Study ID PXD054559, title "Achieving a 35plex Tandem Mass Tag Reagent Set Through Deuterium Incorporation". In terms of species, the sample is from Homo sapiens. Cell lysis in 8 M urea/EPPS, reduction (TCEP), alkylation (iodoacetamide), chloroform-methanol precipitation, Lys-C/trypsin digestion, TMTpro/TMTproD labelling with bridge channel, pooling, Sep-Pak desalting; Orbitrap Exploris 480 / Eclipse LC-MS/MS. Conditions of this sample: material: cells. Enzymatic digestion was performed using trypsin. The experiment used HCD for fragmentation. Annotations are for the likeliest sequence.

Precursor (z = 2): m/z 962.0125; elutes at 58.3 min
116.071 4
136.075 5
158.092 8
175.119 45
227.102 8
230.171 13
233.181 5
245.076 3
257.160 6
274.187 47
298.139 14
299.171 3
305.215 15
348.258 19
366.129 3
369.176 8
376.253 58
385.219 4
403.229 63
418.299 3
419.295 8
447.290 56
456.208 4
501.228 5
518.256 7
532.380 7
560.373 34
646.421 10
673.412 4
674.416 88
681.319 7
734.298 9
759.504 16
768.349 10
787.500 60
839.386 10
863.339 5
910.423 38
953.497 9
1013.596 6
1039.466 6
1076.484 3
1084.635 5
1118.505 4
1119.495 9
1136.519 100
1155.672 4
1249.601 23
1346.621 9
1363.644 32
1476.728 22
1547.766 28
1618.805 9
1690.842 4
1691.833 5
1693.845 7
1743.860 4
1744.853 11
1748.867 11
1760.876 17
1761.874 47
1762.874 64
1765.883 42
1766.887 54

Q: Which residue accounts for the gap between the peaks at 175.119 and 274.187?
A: The residue mass of valine (V) is 99.068, which matches the gap of 99.068.

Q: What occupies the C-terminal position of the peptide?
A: Arginine, i.e. R.

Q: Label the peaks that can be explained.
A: y1 = 175.119; y2 = 274.187; y3 = 403.229; y4 = 518.256; y5 = 681.319; y6 = 768.349; y7 = 839.386; y8 = 910.423; y9 = 1039.466; y10 = 1136.519; y11 = 1249.601; y12 = 1363.644; y13 = 1476.728; y14 = 1547.766; b1 = 376.253; b2 = 447.290; b3 = 560.373; b4 = 674.416; b5 = 787.500; b7 = 1013.596; b8 = 1084.635; b9 = 1155.672; y1-NH3 = 158.092; y2-NH3 = 257.160; y3-H2O = 385.219; y4-NH3 = 501.228; y10-H2O = 1118.505; y10-NH3 = 1119.495; y12-NH3 = 1346.621; a1 = 348.258; a2 = 419.295; a3 = 532.380; a4 = 646.421; a5 = 759.504; parent-NH3++ = 953.497; internal-PE = 227.102; internal-DE = 245.076; internal-PEA = 298.139; internal-ALN = 299.171; internal-SYD = 366.129; internal-PEAA = 369.176; internal-PEAAS = 456.208; immonium Y = 136.075; whole tag = 305.215

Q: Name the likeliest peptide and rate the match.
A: (+304.21)-AALNLPEAASYDEVR (0.99)

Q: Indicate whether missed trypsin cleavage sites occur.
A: It has none.

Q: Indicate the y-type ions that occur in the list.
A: y1, y2, y3, y4, y5, y6, y7, y8, y9, y10, y11, y12, y13 and y14.

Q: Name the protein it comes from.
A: DNA-directed RNA polymerase I subunit RPA1 (POLR1A, O95602), residues 829 to 843.

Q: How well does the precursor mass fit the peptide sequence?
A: The m/z calculates to 962.0108, so the error is +1.8 ppm.